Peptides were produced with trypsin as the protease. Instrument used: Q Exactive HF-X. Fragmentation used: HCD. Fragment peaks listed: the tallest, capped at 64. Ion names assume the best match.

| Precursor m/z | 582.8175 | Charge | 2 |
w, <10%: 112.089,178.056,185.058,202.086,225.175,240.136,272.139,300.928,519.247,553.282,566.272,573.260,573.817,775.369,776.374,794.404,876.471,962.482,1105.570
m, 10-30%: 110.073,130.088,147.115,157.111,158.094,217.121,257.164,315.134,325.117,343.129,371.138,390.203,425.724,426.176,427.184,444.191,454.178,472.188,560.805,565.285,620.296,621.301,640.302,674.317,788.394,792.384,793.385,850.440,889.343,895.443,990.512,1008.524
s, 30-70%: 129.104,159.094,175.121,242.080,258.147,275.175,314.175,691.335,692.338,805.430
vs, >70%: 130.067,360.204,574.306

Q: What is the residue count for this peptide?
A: Residue count: 10.

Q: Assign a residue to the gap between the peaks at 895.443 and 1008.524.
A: Between the peaks lies a gap of 113.081, matching leucine or isoleucine (L/I), for which the residue mass is 113.084.

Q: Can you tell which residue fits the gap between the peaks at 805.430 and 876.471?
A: Peak-to-peak difference 71.041; matches alanine (A), residue mass 71.037.

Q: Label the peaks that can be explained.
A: 175.121 = y(1) +R, 360.204 = y(3) +AN, 895.443 = y(8), 1008.524 = y(9) +I, 805.430 = b(7), 876.471 = b(8) +A, 990.512 = b(9) +N, 157.111 = y(1)-H2O, 158.094 = y(1)-NH3, 272.139 = y(2)-NH3, 573.817 = precursor-H2O 2+, 574.306 = precursor-NH3 2+, 112.089 = imm(R-NH3)

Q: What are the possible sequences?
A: {"RIFATTDANR": 0.99}

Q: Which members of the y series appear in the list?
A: y1, y3, y8 and y9.

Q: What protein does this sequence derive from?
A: Glucose-6-phosphate isomerase (pgi, A0AB35FY63, Leuconostoc gelidum), residues 174 to 183 (shared; other genes: 1).

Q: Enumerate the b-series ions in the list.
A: b7, b8 and b9.

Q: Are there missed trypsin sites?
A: 1; cleavage was missed after R1.